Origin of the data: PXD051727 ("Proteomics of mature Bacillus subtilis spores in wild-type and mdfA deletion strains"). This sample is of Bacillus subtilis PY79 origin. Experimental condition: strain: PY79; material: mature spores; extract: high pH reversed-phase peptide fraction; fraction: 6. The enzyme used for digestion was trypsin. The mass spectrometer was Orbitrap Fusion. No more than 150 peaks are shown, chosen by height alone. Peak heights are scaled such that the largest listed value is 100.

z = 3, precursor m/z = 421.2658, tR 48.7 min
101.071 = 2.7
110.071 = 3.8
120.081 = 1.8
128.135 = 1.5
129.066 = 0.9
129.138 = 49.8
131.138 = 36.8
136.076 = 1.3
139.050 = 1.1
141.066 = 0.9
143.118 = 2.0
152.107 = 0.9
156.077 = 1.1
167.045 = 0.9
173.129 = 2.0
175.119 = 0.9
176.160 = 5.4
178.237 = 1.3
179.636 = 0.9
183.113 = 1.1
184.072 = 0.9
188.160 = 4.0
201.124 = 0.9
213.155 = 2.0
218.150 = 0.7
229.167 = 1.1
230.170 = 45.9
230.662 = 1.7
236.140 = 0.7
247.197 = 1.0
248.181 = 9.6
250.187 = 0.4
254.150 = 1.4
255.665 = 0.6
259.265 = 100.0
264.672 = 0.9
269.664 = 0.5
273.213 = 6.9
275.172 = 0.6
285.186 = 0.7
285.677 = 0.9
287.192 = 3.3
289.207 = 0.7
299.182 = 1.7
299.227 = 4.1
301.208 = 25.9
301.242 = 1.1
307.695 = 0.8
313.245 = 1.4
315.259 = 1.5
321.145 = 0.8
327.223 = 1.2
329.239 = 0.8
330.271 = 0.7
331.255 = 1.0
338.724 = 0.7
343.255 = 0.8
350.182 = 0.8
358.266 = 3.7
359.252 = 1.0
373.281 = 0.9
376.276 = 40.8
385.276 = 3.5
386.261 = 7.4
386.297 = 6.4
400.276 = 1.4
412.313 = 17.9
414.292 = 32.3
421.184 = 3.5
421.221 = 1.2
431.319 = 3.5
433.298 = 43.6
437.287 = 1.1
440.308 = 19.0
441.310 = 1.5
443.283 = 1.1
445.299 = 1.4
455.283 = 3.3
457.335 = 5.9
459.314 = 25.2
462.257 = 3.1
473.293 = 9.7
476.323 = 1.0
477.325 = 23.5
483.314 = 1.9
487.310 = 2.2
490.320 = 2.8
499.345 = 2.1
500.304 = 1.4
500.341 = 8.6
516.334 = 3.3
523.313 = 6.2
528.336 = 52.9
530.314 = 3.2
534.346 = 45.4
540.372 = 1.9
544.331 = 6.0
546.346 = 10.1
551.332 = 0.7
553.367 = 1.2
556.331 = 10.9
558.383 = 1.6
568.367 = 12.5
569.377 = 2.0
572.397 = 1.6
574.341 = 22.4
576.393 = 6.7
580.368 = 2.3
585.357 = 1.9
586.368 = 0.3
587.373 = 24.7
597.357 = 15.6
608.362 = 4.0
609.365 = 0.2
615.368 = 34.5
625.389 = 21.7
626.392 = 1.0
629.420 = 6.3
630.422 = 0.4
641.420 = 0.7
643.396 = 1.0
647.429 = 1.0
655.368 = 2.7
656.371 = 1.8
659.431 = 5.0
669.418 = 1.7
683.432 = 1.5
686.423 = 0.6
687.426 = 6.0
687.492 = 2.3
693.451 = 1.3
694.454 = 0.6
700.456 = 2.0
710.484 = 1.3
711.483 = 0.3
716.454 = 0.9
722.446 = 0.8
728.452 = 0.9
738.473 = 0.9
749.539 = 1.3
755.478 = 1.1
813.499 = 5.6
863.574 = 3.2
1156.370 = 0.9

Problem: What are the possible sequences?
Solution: [TMT6plex]-ALNSLTGK[TMT6plex]
How sure: 99%

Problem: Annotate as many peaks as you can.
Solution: [(528.336, "b3"), (129.138, "reporter"), (230.170, "whole tag"), (534.346, "y3"), (433.298, "y2"), (376.276, "y1"), (131.138, "reporter"), (615.368, "b4"), (414.292, "b2"), (301.208, "b1"), (587.373, "a4"), (597.357, "b4-H2O"), (500.341, "a3"), (273.213, "a1"), (386.297, "a2"), (629.420, "y4-H2O"), (358.266, "y1-H2O"), (516.334, "y3-H2O"), (700.456, "a5"), (128.135, "reporter"), (647.429, "y4"), (359.252, "y1-NH3"), (728.452, "b5"), (716.454, "y5-H2O"), (630.422, "y4-H2O isotope")]

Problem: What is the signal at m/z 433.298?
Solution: The ion y2 accounts for m/z 433.298: the last 2 residues (GK), charge 1+.

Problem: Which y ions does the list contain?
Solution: y1, y2, y3 and y4.